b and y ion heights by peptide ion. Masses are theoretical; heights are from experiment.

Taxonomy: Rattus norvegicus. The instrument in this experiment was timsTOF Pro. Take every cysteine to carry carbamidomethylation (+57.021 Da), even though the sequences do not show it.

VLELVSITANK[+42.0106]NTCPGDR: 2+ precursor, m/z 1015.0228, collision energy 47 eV
213.16 38 b(2)
342.20 37 b(3)
444.22 100 y(4)
455.29 77 b(4)
554.35 63 b(5)
604.25 89 y(5)
641.39 50 b(6)
705.30 84 y(6)
754.47 30 b(7)
819.34 86 y(7)
855.52 55 b(8)
926.56 6 b(9)
989.45 25 y(8)
1103.49 88 y(9)
1174.53 79 y(10)
1210.70 32 b(11)
1275.57 53 y(11)
1324.75 25 b(12)
1388.66 19 y(12)
1425.79 25 b(13)
1475.69 25 y(13)
1574.76 23 y(14)

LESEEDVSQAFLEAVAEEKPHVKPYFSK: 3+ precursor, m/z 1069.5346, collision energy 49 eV
243.13 50 b(2)
459.21 24 b(4)
551.81 33 y(9)^2
588.25 20 b(5)
641.33 100 y(5)
680.37 30 y(11)^2
703.28 21 b(6)
769.42 46 y(6)
802.35 28 b(7)
829.95 38 y(14)^2
865.47 24 y(15)^2
889.38 46 b(8)
929.99 18 y(16)^2
986.53 28 y(17)^2
1017.44 28 b(9)
1060.06 29 y(18)^2
1088.47 20 b(10)
1095.58 23 y(19)^2
1102.60 24 y(9)
1203.13 20 y(21)^2
1374.70 17 y(24)^2
1439.22 24 y(25)^2
1647.77 24 b(15)

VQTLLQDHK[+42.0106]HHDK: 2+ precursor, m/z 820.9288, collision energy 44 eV
228.13 62 b(2)
329.18 82 b(3)
399.20 46 y(3)
442.27 40 b(4)
536.26 62 y(4)
555.35 68 b(5)
706.36 89 y(5)
798.44 69 b(7)
843.42 100 y(6)
935.49 38 b(8)
958.45 62 y(7)
1086.51 50 y(8)
1105.60 59 b(9)
1199.59 38 y(9)
1242.66 40 b(10)
1312.68 53 y(10)
1413.72 78 y(11)

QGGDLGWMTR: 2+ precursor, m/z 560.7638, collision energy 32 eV
276.17 58 y(2)
358.14 23 b(4)
407.21 39 y(3)
471.22 38 b(5)
593.29 35 y(4)
650.31 100 y(5)
763.39 36 y(6)
878.42 48 y(7)
935.44 25 y(8)
946.41 5 b(9)
992.46 28 y(9)